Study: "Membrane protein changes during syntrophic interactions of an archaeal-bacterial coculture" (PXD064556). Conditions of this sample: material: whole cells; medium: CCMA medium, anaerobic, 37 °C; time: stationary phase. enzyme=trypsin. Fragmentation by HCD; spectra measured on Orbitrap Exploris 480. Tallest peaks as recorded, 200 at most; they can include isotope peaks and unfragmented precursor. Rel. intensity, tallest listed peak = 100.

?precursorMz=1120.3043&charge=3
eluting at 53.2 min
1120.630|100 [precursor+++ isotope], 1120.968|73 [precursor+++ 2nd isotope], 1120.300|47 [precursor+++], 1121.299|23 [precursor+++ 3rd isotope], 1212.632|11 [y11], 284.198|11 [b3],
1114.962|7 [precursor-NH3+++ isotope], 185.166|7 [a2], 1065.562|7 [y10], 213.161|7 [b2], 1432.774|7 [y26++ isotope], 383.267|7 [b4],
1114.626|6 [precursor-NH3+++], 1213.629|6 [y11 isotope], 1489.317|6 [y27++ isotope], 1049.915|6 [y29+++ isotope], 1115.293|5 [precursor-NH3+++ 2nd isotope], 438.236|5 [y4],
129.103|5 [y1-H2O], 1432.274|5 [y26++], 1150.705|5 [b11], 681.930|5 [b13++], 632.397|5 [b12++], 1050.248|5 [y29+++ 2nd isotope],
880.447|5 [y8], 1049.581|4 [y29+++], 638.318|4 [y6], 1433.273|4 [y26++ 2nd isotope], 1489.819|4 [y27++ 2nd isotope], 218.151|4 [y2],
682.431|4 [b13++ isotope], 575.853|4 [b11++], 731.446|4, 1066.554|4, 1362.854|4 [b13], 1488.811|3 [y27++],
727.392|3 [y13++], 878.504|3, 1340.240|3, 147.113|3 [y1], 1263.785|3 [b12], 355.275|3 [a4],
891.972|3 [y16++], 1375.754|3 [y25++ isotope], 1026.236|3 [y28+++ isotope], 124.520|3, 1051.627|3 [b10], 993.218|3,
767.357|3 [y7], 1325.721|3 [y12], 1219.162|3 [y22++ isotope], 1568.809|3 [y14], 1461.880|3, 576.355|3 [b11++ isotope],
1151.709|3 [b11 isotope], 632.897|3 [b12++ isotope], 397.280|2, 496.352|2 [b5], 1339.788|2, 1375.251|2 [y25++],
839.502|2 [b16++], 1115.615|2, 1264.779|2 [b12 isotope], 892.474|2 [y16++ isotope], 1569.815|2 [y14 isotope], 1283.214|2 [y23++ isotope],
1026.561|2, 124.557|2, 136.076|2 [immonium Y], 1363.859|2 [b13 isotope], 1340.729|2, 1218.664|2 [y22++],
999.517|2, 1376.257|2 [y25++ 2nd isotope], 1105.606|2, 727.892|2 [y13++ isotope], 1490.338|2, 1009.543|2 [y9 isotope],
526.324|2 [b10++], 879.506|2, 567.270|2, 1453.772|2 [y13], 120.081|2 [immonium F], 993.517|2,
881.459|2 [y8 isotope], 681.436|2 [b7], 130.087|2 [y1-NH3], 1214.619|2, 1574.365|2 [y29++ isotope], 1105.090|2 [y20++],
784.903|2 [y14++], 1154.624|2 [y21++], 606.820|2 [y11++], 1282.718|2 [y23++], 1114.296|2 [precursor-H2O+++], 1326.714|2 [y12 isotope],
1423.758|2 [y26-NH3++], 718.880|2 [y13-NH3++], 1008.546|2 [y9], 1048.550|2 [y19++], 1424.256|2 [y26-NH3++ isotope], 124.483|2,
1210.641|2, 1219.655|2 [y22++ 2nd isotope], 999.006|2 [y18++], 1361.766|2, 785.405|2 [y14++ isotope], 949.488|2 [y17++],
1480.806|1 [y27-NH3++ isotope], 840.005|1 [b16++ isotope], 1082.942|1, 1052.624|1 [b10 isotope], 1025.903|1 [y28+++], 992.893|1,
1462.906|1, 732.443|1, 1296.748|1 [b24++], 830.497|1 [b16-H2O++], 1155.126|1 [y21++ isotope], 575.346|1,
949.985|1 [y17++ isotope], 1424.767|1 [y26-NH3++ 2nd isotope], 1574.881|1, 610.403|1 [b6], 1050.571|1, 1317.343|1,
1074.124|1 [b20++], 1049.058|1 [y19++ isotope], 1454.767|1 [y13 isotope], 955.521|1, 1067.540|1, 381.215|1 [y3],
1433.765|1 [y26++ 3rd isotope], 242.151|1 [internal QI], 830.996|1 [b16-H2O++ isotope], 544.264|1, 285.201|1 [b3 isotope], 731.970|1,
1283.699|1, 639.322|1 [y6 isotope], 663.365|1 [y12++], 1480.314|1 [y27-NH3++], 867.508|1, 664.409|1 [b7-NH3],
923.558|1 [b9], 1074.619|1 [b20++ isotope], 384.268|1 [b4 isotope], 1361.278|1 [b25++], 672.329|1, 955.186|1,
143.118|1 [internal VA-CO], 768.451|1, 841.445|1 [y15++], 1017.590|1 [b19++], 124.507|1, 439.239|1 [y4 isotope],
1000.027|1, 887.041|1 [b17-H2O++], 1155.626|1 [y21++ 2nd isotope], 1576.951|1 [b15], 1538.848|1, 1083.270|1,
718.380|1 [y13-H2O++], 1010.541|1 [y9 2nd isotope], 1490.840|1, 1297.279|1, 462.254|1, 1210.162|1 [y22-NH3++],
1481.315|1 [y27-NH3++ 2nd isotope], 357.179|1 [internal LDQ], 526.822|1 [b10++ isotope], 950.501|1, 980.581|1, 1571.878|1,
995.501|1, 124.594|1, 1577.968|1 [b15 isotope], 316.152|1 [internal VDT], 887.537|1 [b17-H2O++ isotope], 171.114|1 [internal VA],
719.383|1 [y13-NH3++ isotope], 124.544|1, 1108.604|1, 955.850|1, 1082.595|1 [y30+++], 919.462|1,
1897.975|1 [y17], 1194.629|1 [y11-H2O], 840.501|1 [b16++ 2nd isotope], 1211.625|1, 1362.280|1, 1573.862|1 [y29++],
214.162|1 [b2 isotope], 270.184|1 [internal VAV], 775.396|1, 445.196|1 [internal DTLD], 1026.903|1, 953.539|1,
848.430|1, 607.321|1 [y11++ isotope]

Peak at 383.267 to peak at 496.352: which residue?
For a gap of 113.085, the match is leucine or isoleucine (L/I), with residue mass 113.084.

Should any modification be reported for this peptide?
The answer is no.

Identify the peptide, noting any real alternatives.
* LVAVLNANKQVLVVDTLDQIFGKLEAEGYAK: very high